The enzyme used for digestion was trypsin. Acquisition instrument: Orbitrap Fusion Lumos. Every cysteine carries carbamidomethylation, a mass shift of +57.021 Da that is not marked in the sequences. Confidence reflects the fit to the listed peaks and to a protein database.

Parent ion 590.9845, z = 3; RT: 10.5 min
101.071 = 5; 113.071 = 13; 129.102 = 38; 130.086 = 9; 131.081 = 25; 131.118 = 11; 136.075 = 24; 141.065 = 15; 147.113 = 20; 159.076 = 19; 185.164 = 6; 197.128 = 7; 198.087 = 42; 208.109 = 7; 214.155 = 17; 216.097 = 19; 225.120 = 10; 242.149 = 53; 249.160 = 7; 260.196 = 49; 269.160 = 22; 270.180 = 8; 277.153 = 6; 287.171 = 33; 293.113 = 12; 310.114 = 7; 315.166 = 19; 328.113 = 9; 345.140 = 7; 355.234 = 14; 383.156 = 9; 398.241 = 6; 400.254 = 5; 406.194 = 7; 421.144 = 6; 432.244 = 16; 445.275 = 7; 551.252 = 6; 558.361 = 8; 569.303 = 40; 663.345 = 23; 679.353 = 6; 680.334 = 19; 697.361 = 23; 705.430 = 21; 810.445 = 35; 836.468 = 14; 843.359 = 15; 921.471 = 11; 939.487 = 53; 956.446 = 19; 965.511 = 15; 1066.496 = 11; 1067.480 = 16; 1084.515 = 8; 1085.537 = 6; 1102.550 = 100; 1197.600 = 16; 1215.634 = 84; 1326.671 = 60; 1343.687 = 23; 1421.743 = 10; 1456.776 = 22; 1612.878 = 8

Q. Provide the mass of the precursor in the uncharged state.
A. Using (m/z − 1.00728) × 3, the mass is 1769.932 Da.

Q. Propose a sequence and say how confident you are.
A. GTGVIQLYEIQHGDLK (high)

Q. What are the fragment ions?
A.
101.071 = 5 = Q immonium; 113.071 = 13 = ?; 129.102 = 38 = y1-H2O; 130.086 = 9 = y1-NH3; 131.081 = 25 = a2; 131.118 = 11 = ?; 136.075 = 24 = Y immonium; 141.065 = 15 = b2-H2O; 147.113 = 20 = y1; 159.076 = 19 = b2; 185.164 = 6 = ?; 197.128 = 7 = ?; 198.087 = 42 = b3-H2O; 208.109 = 7 = ?; 214.155 = 17 = internal-IQ-CO; 216.097 = 19 = b3; 225.120 = 10 = ?; 242.149 = 53 = internal-IQ; 249.160 = 7 = internal-LY-CO; 260.196 = 49 = y2; 269.160 = 22 = ?; 270.180 = 8 = internal-GVI; 277.153 = 6 = internal-LY; 287.171 = 33 = a4; 293.113 = 12 = internal-YE; 310.114 = 7 = internal-HGD; 315.166 = 19 = b4; 328.113 = 9 = ?; 345.140 = 7 = ?; 355.234 = 14 = internal-IQL; 383.156 = 9 = ?; 398.241 = 6 = internal-GVIQ; 400.254 = 5 = ?; 406.194 = 7 = internal-LYE; 421.144 = 6 = ?; 432.244 = 16 = y4; 445.275 = 7 = ?; 551.252 = 6 = ?; 558.361 = 8 = ?; 569.303 = 40 = y5; 663.345 = 23 = y11-H2O^2+; 679.353 = 6 = y6-H2O; 680.334 = 19 = y6-NH3; 697.361 = 23 = y6; 705.430 = 21 = ?; 810.445 = 35 = y7; 836.468 = 14 = ?; 843.359 = 15 = ?; 921.471 = 11 = y8-H2O; 939.487 = 53 = y8; 956.446 = 19 = ?; 965.511 = 15 = ?; 1066.496 = 11 = ?; 1067.480 = 16 = ?; 1084.515 = 8 = ?; 1085.537 = 6 = ?; 1102.550 = 100 = y9; 1197.600 = 16 = ?; 1215.634 = 84 = y10; 1326.671 = 60 = y11-NH3; 1343.687 = 23 = y11; 1421.743 = 10 = ?; 1456.776 = 22 = y12; 1612.878 = 8 = y14

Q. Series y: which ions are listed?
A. y1, y2, y4, y5, y6, y7, y8, y9, y10, y11, y12 and y14.

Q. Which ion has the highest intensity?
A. At m/z 1102.550: y9, corresponding to the last 9 residues (YEIQHGDLK), charge 1+.

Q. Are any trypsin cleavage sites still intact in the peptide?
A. Count: 0.